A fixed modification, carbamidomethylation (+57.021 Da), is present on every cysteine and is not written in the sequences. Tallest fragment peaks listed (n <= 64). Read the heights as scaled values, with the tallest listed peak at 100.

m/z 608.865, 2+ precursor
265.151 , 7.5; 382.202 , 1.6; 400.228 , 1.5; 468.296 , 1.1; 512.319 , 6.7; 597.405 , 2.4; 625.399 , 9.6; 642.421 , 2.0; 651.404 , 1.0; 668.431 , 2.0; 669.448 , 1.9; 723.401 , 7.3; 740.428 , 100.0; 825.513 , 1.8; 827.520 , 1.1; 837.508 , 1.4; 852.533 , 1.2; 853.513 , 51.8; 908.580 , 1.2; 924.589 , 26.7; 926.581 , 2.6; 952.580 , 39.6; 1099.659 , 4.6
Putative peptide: RIELLDIVFV, secure, 99%
Modified residues: none
Formula: C58H97N13O15
Monoisotopic mass: 1215.7227 Da
Intensity explained: 94%
Bonds covered: 6 of 9
Measured neutral mass: 1215.715 Da
Cleavage: one end was not made by the enzyme
Fragment annotation:
265.151 , 7.5 y2; 382.202 , 1.6 b3-NH3; 400.228 , 1.5 n/a; 468.296 , 1.1 n/a; 512.319 , 6.7 b4; 597.405 , 2.4 a5; 625.399 , 9.6 b5; 642.421 , 2.0 n/a; 651.404 , 1.0 n/a; 668.431 , 2.0 n/a; 669.448 , 1.9 n/a; 723.401 , 7.3 b6-NH3; 740.428 , 100.0 b6; 825.513 , 1.8 a7; 827.520 , 1.1 n/a; 837.508 , 1.4 n/a; 852.533 , 1.2 n/a; 853.513 , 51.8 b7; 908.580 , 1.2 n/a; 924.589 , 26.7 a8; 926.581 , 2.6 n/a; 952.580 , 39.6 b8; 1099.659 , 4.6 b9

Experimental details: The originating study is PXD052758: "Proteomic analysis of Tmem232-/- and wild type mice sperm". The specimen is from Mus musculus. Sample conditions: material: sperm from caudal epididymis; time: 8 weeks old; multiplexed genotypes: Tmem232 knockout and wild type. Proteins were proteolysed with trypsin. The experiment used timsTOF Pro as its mass spectrometer. Processing: isotope clusters collapsed and converted to charge 1; other peaks left as measured.